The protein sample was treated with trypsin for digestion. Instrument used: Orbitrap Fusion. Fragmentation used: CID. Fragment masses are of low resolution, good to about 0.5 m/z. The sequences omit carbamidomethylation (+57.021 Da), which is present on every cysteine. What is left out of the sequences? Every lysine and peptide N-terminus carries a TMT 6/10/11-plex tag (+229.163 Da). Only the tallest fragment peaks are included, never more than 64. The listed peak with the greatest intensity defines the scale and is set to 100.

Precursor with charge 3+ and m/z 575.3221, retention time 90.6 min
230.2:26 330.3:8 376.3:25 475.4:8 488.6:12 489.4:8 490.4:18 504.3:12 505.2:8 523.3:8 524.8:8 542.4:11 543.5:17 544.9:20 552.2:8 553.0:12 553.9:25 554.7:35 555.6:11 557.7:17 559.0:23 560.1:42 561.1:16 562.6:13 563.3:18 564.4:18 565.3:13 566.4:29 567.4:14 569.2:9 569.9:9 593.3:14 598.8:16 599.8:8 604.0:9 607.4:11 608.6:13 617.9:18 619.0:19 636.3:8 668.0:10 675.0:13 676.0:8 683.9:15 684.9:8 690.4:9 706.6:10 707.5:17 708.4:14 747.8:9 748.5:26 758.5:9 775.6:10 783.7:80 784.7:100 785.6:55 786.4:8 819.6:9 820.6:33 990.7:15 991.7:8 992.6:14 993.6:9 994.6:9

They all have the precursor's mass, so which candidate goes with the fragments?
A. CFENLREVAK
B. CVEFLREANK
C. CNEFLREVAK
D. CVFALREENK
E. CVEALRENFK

D; CVFALREENK. Looking at matched b and y ions, we get 4 for A, 9 for B, 5 for C, 14 for D and 7 for E.

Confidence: 99%
Fragment matches: 820.6 [b5+]; 748.5 [y4+]; 376.3 [y1+]; 617.9 [b8++]; 490.4 [y2+]; 707.5 [b4+]; 675.0 [b9++]; 668.0 [y9++]; 636.3 [b3+]